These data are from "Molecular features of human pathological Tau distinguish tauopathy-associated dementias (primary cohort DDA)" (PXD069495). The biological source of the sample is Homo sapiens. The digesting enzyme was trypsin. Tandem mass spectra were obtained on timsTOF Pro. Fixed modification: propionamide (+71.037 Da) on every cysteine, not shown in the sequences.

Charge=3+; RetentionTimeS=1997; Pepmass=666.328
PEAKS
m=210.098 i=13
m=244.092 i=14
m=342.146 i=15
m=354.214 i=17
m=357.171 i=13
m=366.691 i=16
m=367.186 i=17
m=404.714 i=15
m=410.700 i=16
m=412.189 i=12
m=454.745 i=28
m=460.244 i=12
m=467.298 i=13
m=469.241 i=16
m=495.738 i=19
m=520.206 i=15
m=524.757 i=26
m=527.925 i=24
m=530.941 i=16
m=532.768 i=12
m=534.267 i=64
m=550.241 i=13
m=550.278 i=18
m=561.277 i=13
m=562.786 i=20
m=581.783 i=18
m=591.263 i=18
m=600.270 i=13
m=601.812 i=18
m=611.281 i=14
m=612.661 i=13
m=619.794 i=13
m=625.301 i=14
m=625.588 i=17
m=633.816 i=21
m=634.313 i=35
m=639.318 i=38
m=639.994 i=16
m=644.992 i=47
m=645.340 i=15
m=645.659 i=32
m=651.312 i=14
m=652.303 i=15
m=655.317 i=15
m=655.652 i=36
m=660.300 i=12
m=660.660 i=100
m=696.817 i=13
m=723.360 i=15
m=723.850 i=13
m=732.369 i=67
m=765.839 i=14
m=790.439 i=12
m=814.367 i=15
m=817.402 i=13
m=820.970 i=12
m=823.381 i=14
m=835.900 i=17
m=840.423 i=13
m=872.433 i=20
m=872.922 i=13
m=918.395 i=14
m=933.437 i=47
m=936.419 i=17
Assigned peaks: -
Ranking: unassigned
Observed mass: 1995.962 Da